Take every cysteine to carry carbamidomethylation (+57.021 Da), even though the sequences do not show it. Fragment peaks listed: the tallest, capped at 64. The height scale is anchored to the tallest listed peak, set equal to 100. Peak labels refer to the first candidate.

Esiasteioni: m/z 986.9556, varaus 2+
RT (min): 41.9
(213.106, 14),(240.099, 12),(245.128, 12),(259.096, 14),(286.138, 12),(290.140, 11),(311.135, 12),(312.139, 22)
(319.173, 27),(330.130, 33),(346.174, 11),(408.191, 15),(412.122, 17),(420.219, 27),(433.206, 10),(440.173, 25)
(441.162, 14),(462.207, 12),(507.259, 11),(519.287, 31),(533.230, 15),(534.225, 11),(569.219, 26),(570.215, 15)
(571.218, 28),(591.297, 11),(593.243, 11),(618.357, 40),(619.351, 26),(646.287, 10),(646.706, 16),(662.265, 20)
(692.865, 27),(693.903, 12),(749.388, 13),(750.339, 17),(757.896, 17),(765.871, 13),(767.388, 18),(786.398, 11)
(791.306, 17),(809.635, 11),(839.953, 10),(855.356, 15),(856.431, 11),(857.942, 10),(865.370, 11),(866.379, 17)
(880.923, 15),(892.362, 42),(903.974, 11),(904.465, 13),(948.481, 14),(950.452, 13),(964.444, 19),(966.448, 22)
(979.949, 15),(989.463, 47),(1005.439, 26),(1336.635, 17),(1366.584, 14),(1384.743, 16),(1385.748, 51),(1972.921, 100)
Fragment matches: y2 = 290.14, y4 = 533.23, y5 = 662.27, y6 = 791.31, y7 = 892.36, y8 = 1005.44, b2 = 245.13, b3 = 408.19, b4 = 507.26, b7 = 855.36, b6-H2O = 750.34, b8-H2O = 950.45
Interpretation: MIYVTCSLLTEENEDR
Reliability: secure, 99%
Molecular formula: C82H133N21O31S2; Theoretical neutral mass: 1971.8918 Da; Error: +2.5 ppm; Backbone bonds with an ion: 10 of 15; From protein: tRNA/rRNA methyltransferase (CCNA_01691, A0A0H3C8K3); Protein positions: 356-371; Order taken from the database: M1-I2, T5-S7, N13-E14, D15-R16

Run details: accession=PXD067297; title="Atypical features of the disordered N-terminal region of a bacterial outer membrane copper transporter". The biological source of the sample is Caulobacter vibrioides NA1000. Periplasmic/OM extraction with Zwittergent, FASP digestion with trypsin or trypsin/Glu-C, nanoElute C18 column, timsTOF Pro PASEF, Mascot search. Experimental condition: strain: NA1000; medium: PYE. Proteins were digested with trypsin. Instrument used: timsTOF Pro.